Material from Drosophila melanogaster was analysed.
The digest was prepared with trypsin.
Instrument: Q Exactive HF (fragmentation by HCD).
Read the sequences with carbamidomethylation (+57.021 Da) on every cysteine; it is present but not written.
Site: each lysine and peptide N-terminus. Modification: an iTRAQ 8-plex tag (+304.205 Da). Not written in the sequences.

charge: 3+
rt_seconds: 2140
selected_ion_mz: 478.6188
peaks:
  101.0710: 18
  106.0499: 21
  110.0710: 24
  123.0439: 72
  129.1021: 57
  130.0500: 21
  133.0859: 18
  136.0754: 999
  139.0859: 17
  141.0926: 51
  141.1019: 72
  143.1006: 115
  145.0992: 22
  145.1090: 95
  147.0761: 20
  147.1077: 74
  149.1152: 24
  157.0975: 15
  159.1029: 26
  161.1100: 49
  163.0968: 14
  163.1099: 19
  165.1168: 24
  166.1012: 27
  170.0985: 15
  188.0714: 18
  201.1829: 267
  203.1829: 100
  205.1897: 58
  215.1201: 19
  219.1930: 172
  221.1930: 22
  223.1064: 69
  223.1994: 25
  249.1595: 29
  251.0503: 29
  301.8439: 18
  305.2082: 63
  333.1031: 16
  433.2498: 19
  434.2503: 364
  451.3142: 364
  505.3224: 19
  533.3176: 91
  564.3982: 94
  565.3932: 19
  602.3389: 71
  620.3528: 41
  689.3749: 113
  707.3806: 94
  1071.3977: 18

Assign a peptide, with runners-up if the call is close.
EVSSYIK
Conf.: high
Not ruled out: EVSSYLK (very low)
The I/L forms fit the peaks equally well.

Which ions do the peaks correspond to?
136.0754 -> Imm-Y, 305.2082 -> tag ion, 434.2503 -> b1, 451.3142 -> y1, 505.3224 -> a2, 533.3176 -> b2, 564.3982 -> y2, 602.3389 -> b3-H2O, 620.3528 -> b3, 689.3749 -> b4-H2O, 707.3806 -> b4

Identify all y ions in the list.
y1 and y2.